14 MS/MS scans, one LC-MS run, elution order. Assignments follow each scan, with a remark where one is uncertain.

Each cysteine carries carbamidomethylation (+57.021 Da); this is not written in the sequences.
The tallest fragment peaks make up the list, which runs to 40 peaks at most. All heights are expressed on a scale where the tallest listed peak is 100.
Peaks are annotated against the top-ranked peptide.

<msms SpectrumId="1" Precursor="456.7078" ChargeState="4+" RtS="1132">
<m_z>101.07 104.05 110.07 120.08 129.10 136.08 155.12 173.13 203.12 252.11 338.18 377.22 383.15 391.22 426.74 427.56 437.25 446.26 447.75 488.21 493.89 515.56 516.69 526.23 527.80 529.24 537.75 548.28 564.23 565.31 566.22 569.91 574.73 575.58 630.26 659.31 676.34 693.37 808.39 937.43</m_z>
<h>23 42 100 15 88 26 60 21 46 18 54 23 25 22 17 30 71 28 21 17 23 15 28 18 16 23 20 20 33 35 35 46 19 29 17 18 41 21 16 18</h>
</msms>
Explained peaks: 101.07 Imm-Q | 104.05 Imm-M | 110.07 Imm-H | 136.08 Imm-Y | 203.12 a2 | 252.11 int(NH) | 338.18 y2 | 383.15 int(MNH) | 437.25 y3 | 493.89 y11³⁺ | 529.24 y8-NH3²⁺ | 537.75 y8²⁺ | 548.28 y4-NH3 | 565.31 y4 | 566.22 b9²⁺ | 575.58 y13³⁺ | 630.26 b10²⁺ | 676.34 y5-NH3 | 693.37 y5 | 808.39 y6 | 937.43 y7
Proposed sequence: VMNHMHHEDQQVRY
Confidence in the match: 99%

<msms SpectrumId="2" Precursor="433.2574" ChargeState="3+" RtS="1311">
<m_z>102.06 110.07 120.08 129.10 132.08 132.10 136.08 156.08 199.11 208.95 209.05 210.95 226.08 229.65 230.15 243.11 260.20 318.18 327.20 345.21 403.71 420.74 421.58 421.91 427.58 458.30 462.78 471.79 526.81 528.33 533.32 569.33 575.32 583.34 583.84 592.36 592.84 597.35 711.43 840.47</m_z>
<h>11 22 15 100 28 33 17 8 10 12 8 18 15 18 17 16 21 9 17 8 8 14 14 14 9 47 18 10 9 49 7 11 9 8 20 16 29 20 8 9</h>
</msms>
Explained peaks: 102.06 Imm-E | 132.10 y1 | 199.11 int(PT) | 226.08 b2-NH3 | 229.65 y4²⁺ | 230.15 int(TK) | 243.11 b2 | 260.20 y2 | 327.20 int(PTK) | 420.74 b7²⁺ | 427.58 prec-NH3³⁺ | 458.30 y4 | 462.78 y8-H2O²⁺ | 471.79 y8²⁺ | 528.33 y9²⁺ | 569.33 y5-H2O | 575.32 b10-NH3²⁺ | 583.34 b5 | 583.84 b10²⁺ | 592.36 y10²⁺ | 711.43 b6 | 840.47 b7
Proposed sequence: NQLRAKEPTKL
Confidence in the match: 99%

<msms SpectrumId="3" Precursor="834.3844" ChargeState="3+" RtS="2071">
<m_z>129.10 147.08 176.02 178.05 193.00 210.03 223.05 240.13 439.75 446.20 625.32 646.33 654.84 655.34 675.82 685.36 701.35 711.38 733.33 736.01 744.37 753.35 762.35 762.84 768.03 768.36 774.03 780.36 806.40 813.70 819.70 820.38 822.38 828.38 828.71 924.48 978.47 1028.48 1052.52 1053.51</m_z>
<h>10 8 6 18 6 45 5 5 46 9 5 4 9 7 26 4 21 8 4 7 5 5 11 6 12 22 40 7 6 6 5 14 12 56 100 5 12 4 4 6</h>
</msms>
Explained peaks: 147.08 a2 | 446.20 b4 | 675.82 y11²⁺ | 733.33 y12²⁺ | 744.37 y6 | 753.35 b13-H2O²⁺ | 762.35 b13²⁺ | 828.38 prec-H2O³⁺ | 828.71 prec-NH3³⁺ | 978.47 y8 | 1028.48 y17²⁺
Proposed sequence: SSRDYPSSRDTRDYAPPPRDY
Confidence in the match: 90%

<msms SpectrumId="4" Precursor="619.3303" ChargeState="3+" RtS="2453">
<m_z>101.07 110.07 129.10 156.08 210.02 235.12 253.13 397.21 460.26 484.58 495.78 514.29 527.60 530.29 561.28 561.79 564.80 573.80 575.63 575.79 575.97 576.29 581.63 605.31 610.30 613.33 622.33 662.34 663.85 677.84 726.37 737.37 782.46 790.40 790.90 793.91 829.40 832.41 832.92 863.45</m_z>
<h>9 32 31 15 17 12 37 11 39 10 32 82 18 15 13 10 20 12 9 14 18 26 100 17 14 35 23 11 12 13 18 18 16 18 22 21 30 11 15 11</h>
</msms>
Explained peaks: 101.07 Imm-Q | 253.13 b2-NH3 | 514.29 y8²⁺ | 613.33 b5 | 622.33 y10²⁺ | 662.34 b11-NH3²⁺ | 677.84 y11-H2O²⁺ | 726.37 b12-NH3²⁺ | 737.37 y12²⁺ | 790.40 b13-NH3²⁺ | 790.90 b13-NH3²⁺ isotope | 793.91 y13²⁺ | 829.40 b7 | 863.45 y14-NH3²⁺
Proposed sequence: (+42.01)-ARLTESEARRQQQQL
Confidence in the match: 90%

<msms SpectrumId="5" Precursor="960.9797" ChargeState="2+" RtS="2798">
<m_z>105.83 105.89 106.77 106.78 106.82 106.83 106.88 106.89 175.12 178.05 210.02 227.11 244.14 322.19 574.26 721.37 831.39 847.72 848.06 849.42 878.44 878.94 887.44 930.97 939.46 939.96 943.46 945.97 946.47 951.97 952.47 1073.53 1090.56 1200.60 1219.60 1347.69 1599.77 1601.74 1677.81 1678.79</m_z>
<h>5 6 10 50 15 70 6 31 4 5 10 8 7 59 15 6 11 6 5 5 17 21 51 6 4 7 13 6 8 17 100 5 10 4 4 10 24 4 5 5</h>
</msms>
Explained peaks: 227.11 b2-NH3 | 244.14 b2 | 322.19 y2 | 574.26 b5 | 721.37 y6 | 831.39 b7 | 849.42 y7 | 878.44 b15²⁺ | 878.94 b15²⁺ isotope | 951.97 prec-H2O²⁺ | 952.47 prec-NH3²⁺ | 1073.53 y9-NH3 | 1090.56 y9 | 1200.60 b10 | 1219.60 y10 | 1347.69 y11 | 1599.77 b14 | 1677.81 y14
Proposed sequence: SRSNEKEQLQGLNDRF
Confidence in the match: 99%

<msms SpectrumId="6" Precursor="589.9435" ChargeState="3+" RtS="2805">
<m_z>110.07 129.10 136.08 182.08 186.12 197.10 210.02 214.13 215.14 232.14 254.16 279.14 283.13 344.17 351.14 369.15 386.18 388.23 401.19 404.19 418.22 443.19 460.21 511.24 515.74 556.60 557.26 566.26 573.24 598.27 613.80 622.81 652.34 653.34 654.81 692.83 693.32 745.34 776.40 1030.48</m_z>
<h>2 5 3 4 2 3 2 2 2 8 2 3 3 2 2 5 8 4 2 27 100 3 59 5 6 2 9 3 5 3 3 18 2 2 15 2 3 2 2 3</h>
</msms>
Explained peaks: 215.14 y2-CH4SO | 279.14 y2 | 443.19 b4-NH3 | 460.21 b4 | 557.26 b5 | 613.80 b10-NH3²⁺ | 622.81 y10-CH4SO²⁺ | 654.81 y10²⁺ | 745.34 b12²⁺
Proposed sequence: RTSDPRLKECMDM(+15.99)L
Confidence in the match: 60%
Also possible: other 40%

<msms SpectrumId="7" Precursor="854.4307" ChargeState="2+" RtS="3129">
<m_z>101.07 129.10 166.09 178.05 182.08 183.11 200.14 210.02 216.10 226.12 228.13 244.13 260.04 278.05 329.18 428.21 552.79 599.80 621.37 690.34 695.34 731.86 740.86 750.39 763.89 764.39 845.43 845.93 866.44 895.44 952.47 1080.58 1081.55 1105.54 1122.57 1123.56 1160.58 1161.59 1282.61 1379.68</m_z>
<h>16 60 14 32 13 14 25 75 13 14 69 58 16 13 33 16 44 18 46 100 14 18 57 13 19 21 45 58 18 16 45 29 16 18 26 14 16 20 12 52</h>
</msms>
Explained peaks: 182.08 y1 | 200.14 a2 | 216.10 int(NT) | 228.13 b2 | 244.13 int(DK) | 329.18 b3 | 428.21 int(PSDK) | 621.37 y5 | 690.34 y12²⁺ | 731.86 y13-H2O²⁺ | 740.86 y13²⁺ | 763.89 b14²⁺ | 764.39 b14²⁺ isotope | 845.43 prec-H2O²⁺ | 845.93 prec-H2O²⁺ isotope | 952.47 y8 | 1379.68 y12
Proposed sequence: LNTPSDKSEDGRLIY
Confidence in the match: 99%

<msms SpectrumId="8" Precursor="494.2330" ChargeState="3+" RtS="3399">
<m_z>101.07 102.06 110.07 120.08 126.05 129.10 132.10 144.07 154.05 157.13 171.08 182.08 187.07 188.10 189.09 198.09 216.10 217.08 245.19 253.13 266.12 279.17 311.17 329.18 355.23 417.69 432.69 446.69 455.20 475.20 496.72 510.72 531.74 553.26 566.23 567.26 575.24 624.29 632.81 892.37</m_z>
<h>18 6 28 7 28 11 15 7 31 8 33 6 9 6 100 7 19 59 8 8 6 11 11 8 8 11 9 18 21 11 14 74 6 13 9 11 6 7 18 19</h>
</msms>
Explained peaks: 101.07 Imm-Q | 102.06 Imm-E | 110.07 Imm-H | 187.07 b2 | 217.08 y2-H2O | 355.23 int(QIL) | 446.69 b8²⁺ | 510.72 b9²⁺ | 567.26 b10²⁺ | 892.37 b8
Proposed sequence: ADASHCIHQILES
Confidence in the match: 60%
Also possible: SEADASHCIHQIL 20%; other 20%

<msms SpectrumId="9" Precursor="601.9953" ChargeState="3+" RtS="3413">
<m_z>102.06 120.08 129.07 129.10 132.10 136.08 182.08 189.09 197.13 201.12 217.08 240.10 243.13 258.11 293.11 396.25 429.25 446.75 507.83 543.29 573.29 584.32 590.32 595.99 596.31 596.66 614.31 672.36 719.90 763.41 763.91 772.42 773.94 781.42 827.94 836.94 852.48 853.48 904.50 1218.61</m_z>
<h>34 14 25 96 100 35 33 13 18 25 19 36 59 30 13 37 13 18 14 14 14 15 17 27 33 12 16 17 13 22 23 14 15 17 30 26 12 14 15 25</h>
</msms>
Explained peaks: 102.06 a1 | 132.10 y1 | 189.09 int(SE-CO) | 201.12 int(TV) | 217.08 int(SE) | 240.10 b2-H2O | 243.13 y2-H2O | 258.11 b2 | 429.25 int(KDGK) | 595.99 prec-H2O³⁺ | 614.31 b5 | 672.36 b12²⁺ | 719.90 b13-H2O²⁺ | 763.41 b14-H2O²⁺ | 763.91 b14-NH3²⁺ | 772.42 b14²⁺ | 773.94 y14²⁺ | 781.42 b7-H2O | 827.94 b15-H2O²⁺ | 836.94 b15²⁺ | 904.50 y8
Proposed sequence: EQLKDGKTTVKDLSEL
Confidence in the match: 90%

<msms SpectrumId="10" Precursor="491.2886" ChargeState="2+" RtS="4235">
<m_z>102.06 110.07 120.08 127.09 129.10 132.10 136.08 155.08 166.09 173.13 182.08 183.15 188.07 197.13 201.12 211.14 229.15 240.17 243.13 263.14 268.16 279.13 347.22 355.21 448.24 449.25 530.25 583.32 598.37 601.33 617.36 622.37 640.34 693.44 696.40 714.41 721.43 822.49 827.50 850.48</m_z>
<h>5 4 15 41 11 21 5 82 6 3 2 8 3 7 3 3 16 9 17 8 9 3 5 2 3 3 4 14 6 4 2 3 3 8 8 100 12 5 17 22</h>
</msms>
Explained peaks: 102.06 Imm-E | 127.09 a2 | 132.10 y1 | 155.08 b2 | 173.13 int(TV-CO) | 183.15 int(PL-CO) | 201.12 int(TV) | 211.14 int(PL) | 240.17 a3 | 243.13 y2-H2O | 268.16 b3 | 355.21 int(PRT) | 583.32 int(PRTVE) | 617.36 y5 | 622.37 b6 | 693.44 a7 | 696.40 y6-H2O | 714.41 y6 | 721.43 b7 | 822.49 a8 | 827.50 y7 | 850.48 b8
Proposed sequence: GPLPRTVEL
Confidence in the match: 99%

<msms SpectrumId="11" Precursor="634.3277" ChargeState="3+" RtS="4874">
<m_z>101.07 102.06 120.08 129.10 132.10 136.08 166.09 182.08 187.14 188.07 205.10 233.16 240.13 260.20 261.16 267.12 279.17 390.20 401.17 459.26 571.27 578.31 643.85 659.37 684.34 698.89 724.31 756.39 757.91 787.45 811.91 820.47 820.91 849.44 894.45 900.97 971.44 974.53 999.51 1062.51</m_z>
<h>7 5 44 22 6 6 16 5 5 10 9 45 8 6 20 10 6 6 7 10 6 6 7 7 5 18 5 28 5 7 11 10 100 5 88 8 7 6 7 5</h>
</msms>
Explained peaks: 101.07 Imm-Q | 102.06 Imm-E | 120.08 Imm-F | 132.10 y1 | 233.16 a2 | 261.16 b2 | 390.20 b3 | 578.31 y9²⁺ | 659.37 y5 | 698.89 y11²⁺ | 756.39 y12²⁺ | 811.91 y13-H2O²⁺ | 820.91 y13²⁺ | 894.45 y14²⁺
Proposed sequence: IFEDQIRPQDREELL
Confidence in the match: 99%

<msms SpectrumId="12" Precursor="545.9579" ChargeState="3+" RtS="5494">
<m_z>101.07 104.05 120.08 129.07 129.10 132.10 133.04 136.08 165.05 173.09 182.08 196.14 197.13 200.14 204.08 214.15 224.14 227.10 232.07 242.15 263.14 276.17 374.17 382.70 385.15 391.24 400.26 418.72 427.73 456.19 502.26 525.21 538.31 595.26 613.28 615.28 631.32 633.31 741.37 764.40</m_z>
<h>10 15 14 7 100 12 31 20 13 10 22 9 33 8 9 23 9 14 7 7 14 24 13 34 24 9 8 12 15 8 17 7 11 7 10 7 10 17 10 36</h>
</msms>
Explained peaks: 101.07 a1 | 104.05 Imm-M | 120.08 Imm-F | 132.10 y1 | 133.04 Imm-C(cam) | 214.15 a2 | 224.14 b2-H2O | 242.15 b2 | 263.14 y2 | 374.17 int(PEF) | 382.70 y6²⁺ | 385.15 b3-NH3 | 391.24 y3 | 400.26 int(SAKL) | 427.73 b8-H2O²⁺ | 456.19 b4-NH3 | 502.26 int(PEFK) | 538.31 y4 | 613.28 b6-H2O | 633.31 int(PEFKM) | 741.37 b7-H2O | 764.40 y6
Proposed sequence: QLCASAKLPEFKML
Confidence in the match: 90%

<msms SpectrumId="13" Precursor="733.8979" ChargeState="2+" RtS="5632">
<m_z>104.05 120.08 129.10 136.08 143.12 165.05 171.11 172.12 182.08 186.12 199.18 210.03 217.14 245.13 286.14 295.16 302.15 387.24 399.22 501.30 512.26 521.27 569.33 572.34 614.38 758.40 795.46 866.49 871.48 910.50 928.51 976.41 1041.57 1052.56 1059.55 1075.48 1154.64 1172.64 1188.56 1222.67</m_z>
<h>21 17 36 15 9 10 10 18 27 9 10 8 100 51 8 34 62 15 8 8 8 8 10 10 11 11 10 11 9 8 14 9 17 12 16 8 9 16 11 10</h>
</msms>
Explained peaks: 104.05 Imm-M | 136.08 Imm-Y | 143.12 int(LG-CO) | 171.11 int(LG) | 182.08 y1 | 186.12 int(GK) | 217.14 a2 | 245.13 b2 | 286.14 int(GLD) | 295.16 y2 | 302.15 b3 | 399.22 int(LGLD) | 521.27 b11-H2O²⁺ | 795.46 y7 | 866.49 y8 | 1052.56 y10 | 1059.55 b11 | 1172.64 b12 | 1222.67 y12
Proposed sequence: MLGLDAAGKTTILY
Confidence in the match: 99%

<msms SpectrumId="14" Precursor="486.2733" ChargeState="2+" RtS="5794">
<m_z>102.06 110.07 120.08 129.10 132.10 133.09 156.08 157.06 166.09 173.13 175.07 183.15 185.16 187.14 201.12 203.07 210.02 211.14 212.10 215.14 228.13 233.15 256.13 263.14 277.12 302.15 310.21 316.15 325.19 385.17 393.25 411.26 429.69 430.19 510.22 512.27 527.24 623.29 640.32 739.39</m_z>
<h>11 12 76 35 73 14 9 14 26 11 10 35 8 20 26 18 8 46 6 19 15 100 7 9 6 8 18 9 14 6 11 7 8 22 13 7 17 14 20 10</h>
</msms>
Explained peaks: 132.10 y1 | 173.13 int(VT-CO) | 175.07 a2 | 183.15 int(PL-CO) | 201.12 int(VT) | 203.07 b2 | 211.14 int(PL) | 212.10 int(NP) | 215.14 y2-H2O | 228.13 int(LN) | 233.15 y2 | 310.21 int(PLV) | 316.15 b3 | 325.19 int(LNP) | 411.26 int(PLVT) | 430.19 b4 | 510.22 b5-NH3 | 527.24 b5 | 623.29 b6-NH3 | 640.32 b6 | 739.39 b7
Proposed sequence: SDLNPLVTL
Confidence in the match: 99%

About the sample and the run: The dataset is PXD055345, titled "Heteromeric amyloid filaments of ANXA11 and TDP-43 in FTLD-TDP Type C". The material is from Homo sapiens. Conditions of this sample: material: prefrontal cortex, sarkosyl-insoluble filament extract; clinical group: FTLD-TDP type C; extract: sarkosyl-insoluble, chymotrypsin digest; fraction: 2. The protease here was chymotrypsin. The spectra come from Q Exactive Plus, and fragmentation was by HCD.